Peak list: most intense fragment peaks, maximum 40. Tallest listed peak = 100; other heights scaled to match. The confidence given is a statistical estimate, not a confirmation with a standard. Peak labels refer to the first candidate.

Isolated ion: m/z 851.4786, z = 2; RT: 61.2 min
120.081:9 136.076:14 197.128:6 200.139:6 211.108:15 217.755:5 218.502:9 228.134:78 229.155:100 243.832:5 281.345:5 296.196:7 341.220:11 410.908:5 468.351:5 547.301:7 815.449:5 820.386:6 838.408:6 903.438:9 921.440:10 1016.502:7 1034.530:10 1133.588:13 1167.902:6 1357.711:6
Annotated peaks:
y2	229.155
y8	815.449
b2	228.134
b3	341.220
b2-NH3	211.108
b14-NH3	1357.711
a2	200.139
int. PV	197.128
int. PVV	296.196
int. PVVGGH	547.301
Candidates, best first:
#1 VQIPVVGGHSGETIVPL: 75%
Precursor neutral mass: 1700.943 Da

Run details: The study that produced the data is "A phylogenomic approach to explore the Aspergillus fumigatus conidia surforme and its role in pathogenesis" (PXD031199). Trypsin shaving of the conidial surface of four Aspergillus species (A. fumigatus, A. fischeri, A. oerlinghausenensis, A. lentulus) in resting and swollen (4 h germinated) conidia. The aim is to find surface proteins unique to A. fumigatus. Three biological replicates per species. Sample details: material: conidial surface peptides (trypsin shaving); medium: potato dextrose agar. The protease here was trypsin. Tandem mass spectra were obtained on Q Exactive HF.